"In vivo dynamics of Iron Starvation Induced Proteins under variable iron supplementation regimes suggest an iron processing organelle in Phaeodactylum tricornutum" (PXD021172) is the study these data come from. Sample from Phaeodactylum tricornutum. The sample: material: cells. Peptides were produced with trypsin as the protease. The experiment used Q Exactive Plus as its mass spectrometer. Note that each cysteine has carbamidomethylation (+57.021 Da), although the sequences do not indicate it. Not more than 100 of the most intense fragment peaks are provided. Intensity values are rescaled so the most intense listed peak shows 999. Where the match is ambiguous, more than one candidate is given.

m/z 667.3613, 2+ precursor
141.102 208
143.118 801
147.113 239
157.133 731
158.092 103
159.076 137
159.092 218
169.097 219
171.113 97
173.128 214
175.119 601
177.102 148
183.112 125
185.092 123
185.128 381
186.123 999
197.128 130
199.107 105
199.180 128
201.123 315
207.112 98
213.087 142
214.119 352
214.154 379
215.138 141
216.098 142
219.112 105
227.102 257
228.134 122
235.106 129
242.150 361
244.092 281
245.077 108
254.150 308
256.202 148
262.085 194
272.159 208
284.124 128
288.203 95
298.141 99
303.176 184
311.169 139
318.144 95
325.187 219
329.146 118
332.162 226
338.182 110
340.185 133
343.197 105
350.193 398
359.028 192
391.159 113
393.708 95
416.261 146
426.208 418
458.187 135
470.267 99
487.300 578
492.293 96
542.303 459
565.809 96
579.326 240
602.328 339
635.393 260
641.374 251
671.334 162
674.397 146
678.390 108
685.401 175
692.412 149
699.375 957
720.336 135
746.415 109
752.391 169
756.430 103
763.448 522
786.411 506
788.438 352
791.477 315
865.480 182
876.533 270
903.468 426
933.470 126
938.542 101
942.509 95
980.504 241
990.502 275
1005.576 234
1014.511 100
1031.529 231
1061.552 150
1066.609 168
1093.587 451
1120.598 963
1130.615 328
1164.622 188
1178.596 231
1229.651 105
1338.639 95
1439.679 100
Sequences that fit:
1. NVDEIQSFLLR (prob. 0.99)
Modified residues: none
Calculated monoisotopic mass: 1332.7038 Da
Error: +3.2 ppm
Matched intensity: 20%
Source protein: WW domain-containing protein (PHATRDRAFT_49065, B7G9D5)
Protein positions: 1250-1260
Protein's organism: Phaeodactylum tricornutum
Neutral mass: 1332.708 Da
Order not fixed by the main ion series: N1-V2, S7-L9
Assigned peaks: y1-NH3 = 158.092; y1 = 175.119; a2 = 186.123; b2 = 214.119; y2 = 288.203; b3 = 329.146; b4 = 458.187; y5 = 635.393; y6-NH3 = 746.415; y6 = 763.448; y7 = 876.533; y8 = 1005.576; y9 = 1120.598